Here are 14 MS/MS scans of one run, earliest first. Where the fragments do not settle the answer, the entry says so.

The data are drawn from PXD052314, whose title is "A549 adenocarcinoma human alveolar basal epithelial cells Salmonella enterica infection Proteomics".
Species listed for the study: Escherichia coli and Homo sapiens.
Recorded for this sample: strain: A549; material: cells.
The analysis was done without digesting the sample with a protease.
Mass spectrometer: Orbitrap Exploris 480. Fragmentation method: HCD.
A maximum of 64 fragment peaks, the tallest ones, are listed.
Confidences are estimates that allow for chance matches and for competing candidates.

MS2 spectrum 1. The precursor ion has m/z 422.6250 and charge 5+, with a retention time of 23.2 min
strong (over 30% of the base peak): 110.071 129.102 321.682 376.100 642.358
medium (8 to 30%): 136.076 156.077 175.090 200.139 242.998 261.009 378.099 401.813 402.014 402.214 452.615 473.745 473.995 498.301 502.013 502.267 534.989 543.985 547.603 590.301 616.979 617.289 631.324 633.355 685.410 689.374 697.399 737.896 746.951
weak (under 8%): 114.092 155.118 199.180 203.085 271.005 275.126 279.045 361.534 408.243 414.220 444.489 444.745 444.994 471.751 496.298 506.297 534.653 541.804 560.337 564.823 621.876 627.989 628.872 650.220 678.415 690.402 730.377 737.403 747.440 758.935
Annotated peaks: no ion series assigned
Proposed peptides: unassigned

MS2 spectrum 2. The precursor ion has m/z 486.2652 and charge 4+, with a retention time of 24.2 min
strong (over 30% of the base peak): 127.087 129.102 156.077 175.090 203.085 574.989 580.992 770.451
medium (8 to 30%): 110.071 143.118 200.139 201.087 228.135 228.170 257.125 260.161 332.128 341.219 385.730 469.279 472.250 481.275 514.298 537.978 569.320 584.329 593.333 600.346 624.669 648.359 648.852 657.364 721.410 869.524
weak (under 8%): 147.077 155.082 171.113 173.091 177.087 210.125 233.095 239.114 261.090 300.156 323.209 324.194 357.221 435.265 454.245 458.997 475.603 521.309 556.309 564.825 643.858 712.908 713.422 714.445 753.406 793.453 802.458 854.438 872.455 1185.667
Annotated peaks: no ion series assigned
Proposed peptides: unidentified

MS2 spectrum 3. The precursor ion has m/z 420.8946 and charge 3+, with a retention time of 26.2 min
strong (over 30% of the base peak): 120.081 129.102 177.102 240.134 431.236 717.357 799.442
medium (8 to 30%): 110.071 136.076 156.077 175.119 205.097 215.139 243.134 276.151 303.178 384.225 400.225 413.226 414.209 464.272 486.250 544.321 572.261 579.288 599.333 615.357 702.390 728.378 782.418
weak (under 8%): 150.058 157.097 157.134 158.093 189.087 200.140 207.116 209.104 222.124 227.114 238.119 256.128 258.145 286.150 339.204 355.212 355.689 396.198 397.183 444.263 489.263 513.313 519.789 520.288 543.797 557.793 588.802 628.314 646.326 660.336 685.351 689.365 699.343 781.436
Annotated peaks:
175.119: y1 +R
303.178: y2 +Q
431.236: y3 +Q
544.321: y4 +I
615.357: y5 +A
702.390: y6 +S
799.442: y7 +P
400.225: y7^2
464.272: y8^2 +K
205.097: b2 +GF
646.326: b6
717.357: b7 +A
158.093: y1-17
286.150: y2-17
413.226: y3-18
414.209: y3-17
781.436: y7-18
782.418: y7-17
519.789: y9-18^2
628.314: b6-18
699.343: b7-18
177.102: a2
689.365: a7
238.119: int(PSA-18)
240.134: int(EK-18)
256.128: int(PSA)
258.145: int(EK)
384.225: int(KPSA)
120.081: immonium F
520.288: y9-18^2+i
Proposed peptides:
#1 GFEKPSAIQQR (highly likely)
Intensity explained: 66%
Bonds covered: 9 of 10
Order taken from the database: G1-F2

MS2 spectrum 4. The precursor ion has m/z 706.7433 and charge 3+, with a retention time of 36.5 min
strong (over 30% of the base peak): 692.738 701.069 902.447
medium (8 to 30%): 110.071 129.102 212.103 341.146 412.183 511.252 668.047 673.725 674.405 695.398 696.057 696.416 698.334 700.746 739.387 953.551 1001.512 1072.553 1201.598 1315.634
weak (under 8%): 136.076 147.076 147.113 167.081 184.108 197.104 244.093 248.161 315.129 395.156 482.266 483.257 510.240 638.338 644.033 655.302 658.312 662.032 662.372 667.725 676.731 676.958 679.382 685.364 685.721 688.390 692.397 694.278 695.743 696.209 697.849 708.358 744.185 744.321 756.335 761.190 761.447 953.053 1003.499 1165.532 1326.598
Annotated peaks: no ion series assigned
Proposed peptides: no peptide assigned

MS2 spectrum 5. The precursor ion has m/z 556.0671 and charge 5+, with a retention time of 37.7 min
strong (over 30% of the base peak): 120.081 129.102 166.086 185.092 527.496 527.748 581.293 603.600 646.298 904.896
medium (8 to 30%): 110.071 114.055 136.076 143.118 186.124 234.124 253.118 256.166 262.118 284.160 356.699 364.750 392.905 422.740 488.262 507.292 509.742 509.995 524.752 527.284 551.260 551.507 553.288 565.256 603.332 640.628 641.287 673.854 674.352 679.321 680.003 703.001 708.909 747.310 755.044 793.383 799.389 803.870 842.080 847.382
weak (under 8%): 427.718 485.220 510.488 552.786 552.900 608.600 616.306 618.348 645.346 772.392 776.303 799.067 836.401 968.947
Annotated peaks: no ion series assigned
Proposed peptides: not identified

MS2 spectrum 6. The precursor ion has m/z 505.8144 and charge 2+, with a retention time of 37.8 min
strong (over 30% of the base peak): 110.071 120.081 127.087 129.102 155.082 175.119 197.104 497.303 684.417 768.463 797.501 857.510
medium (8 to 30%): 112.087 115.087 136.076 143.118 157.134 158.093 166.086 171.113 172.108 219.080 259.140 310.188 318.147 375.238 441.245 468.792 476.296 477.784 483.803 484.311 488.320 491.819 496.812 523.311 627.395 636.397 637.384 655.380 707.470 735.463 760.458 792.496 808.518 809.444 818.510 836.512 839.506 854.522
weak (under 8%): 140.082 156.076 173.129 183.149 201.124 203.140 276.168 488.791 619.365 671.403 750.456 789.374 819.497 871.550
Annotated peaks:
175.119: y1 +R
276.168: y2 +T
375.238: y3 +V
854.522: y7
636.397: b5
735.463: b6 +V
836.512: b7 +T
158.093: y1-17
259.140: y2-17
619.365: b5-17
310.188: b5-17^2
818.510: b7-18
707.470: a6
808.518: a7
496.812: p-18^2
497.303: p-17^2
110.071: immonium H
112.087: immonium R-17
Proposed peptides:
#1 RKIHTVTR (more likely than not)

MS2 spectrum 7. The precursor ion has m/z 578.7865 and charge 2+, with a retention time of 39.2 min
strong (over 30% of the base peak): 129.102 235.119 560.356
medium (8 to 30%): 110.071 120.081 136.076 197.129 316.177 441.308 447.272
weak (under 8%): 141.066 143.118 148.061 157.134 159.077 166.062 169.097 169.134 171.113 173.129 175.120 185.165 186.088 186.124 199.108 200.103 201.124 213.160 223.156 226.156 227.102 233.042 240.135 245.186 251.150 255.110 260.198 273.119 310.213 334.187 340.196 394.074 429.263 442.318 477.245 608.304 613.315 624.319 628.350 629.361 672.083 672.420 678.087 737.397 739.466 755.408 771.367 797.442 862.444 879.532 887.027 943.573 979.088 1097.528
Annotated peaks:
148.061: y1 +E
608.304: y5
771.367: y6 +Y
186.088: b3 +GGA
273.119: b4 +S
862.444: b9
477.245: y8-18^2
255.110: b4-18
120.081: immonium F
136.076: immonium Y
Proposed peptides:
#1 GGASIYGKQFE (more likely than not)

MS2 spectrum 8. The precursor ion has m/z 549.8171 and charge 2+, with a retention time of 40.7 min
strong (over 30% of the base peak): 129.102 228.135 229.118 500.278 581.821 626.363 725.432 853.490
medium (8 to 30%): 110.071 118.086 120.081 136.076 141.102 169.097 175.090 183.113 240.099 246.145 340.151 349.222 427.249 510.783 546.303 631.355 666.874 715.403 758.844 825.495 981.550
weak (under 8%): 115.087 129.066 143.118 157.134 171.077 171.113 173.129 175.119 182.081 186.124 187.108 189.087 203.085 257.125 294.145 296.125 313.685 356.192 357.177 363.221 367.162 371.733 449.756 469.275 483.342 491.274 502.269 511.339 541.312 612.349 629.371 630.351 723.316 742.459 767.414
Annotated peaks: no ion series assigned
Proposed peptides: no confident match

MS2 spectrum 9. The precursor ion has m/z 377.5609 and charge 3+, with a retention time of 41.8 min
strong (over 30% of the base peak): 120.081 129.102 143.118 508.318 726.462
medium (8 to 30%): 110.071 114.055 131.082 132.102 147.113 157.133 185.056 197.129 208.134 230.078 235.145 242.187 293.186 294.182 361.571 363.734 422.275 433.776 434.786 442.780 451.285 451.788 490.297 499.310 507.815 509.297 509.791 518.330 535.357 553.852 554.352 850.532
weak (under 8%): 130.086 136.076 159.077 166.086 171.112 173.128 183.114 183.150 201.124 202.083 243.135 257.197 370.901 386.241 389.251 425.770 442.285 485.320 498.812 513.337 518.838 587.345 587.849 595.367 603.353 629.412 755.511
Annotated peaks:
132.102: y1 +I
629.412: y5
726.462: y6 +P
363.734: y6^2
509.297: y9^2 +SGF
201.124: b2 +IS
183.114: b2-18
173.128: a2
120.081: immonium F
Proposed peptides:
#1 ISGFPKNRVI (highly likely)
Intensity explained: 18%
Bonds covered: 5 of 9
Order taken from the database: G3-F4, K6-V9

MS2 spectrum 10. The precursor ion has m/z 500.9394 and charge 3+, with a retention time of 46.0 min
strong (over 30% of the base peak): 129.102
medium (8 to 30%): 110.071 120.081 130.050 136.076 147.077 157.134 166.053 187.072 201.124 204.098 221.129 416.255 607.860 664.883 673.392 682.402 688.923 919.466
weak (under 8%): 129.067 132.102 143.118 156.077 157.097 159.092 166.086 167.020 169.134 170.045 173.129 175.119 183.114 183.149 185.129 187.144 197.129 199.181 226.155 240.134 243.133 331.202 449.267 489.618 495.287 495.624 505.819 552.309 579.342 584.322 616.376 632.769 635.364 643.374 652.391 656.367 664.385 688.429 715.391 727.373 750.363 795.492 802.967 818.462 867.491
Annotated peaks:
147.077: y1 +Q
204.098: y2 +G
715.391: y13^2
129.067: b2 +AG
727.373: b7
130.050: y1-17
187.072: y2-17
Proposed peptides:
#1 AGVDRLDKDLTIGQ (highly likely)
Intensity explained: 10%
Bonds covered: 5 of 13
Species: Homo sapiens
Order taken from the database: V3-D7, K8-I12

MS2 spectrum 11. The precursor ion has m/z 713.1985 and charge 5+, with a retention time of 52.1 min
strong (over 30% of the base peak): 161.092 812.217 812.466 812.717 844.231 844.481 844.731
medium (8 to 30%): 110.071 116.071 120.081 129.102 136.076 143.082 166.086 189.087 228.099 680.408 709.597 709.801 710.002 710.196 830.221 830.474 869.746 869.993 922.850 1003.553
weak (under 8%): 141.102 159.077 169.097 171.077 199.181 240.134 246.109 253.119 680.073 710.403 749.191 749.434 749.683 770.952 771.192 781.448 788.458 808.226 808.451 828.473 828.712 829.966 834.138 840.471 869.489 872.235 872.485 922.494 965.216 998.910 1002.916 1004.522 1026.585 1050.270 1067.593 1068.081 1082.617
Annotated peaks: no ion series assigned
Proposed peptides: no confident match

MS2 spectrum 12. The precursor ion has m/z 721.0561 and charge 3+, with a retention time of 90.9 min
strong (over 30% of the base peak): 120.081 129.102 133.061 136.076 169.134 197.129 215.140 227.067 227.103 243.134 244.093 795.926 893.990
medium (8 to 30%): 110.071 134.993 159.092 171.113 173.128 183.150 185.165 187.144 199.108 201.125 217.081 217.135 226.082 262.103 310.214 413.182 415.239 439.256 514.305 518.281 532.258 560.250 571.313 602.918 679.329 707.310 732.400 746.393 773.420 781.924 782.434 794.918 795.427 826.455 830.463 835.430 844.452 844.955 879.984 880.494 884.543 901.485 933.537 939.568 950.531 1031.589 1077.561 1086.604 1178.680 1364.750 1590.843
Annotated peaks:
133.061: y1 +N
262.103: y2 +E
571.313: y5 +PVL
227.103: b2 +PE
413.182: b3 +W
560.250: b4 +F
707.310: b5 +F
1077.561: b8 +KKN
746.393: b12^2
1590.843: b13 +V
795.926: b13^2
844.452: b14^2 +P
893.990: b15^2 +V
950.531: b16^2 +L
244.093: y2-18
199.108: a2
532.258: a4
679.329: a5
169.134: int(VP-28)
171.113: int(GL)
197.129: int(VP)
215.140: int(LE-28)
243.134: int(LE)
310.214: int(LVP)
439.256: int(PVLE)
514.305: int(PFGLV)
120.081: immonium F
159.092: immonium W
844.955: b14^2+i
Proposed peptides:
#1 PEWFFKKNPFGLVPVLEN (almost certain)
Intensity explained: 60%
Bonds covered: 11 of 17
Species: Homo sapiens
Order taken from the database: P1-E2, K6-N8, P9-L12

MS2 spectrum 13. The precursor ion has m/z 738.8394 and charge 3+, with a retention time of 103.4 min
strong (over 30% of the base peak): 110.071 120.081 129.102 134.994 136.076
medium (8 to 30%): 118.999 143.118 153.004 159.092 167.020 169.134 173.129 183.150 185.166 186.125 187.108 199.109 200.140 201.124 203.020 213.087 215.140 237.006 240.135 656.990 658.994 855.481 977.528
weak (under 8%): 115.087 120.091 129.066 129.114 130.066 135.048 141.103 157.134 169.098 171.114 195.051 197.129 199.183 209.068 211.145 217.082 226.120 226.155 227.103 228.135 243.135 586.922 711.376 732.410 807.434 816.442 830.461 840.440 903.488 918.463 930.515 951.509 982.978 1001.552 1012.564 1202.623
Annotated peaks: no ion series assigned
Proposed peptides: none found

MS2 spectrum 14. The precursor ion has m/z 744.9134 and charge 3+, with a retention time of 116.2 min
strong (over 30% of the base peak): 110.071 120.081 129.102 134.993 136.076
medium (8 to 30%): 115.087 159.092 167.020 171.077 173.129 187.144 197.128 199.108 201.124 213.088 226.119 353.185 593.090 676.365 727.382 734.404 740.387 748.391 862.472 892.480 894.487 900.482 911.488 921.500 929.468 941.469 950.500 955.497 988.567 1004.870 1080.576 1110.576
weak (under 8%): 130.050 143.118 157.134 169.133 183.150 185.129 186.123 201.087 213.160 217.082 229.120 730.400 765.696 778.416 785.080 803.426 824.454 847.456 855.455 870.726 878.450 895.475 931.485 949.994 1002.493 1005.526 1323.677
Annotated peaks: no ion series assigned
Proposed peptides: unassigned